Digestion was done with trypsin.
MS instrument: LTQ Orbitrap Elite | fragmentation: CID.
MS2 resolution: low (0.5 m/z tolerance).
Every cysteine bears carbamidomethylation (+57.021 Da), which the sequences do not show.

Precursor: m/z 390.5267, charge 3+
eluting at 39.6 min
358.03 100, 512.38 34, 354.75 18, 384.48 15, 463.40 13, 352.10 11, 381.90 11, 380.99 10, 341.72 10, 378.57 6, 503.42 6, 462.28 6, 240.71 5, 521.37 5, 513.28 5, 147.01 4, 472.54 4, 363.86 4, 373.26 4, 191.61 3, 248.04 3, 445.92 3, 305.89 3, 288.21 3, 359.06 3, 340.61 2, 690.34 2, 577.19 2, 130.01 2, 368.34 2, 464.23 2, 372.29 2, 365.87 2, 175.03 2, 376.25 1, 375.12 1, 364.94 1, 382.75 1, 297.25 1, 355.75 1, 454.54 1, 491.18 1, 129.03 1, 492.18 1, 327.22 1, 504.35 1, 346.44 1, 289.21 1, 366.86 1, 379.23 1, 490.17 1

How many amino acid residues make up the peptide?
Peptide length = 9 residues.

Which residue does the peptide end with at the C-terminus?
K (lysine).

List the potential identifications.
RRS[+79.9663]LDSLDK, 0.95; or RRS[+79.9663]LDSIDK, 0.05
Mass alone cannot separate the I and L versions.

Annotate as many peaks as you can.
130.01 is y1-NH3, 147.01 is y1, 191.61 is b3-H3PO4²⁺, 240.71 is b3²⁺, 248.04 is b4-H3PO4²⁺, 354.75 is b5²⁺, 358.03 is parent-H3PO4³⁺, 384.48 is parent-H2O³⁺, 463.40 is b8-H3PO4²⁺, 512.38 is b8²⁺, 577.19 is y5

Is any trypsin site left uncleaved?
The missed-cleavage count is 2, with no cut after R1 and R2.

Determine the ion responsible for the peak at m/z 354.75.
Peak at m/z 354.75, assigned b5²⁺: the first 5 residues (RRSLD), charge 2+.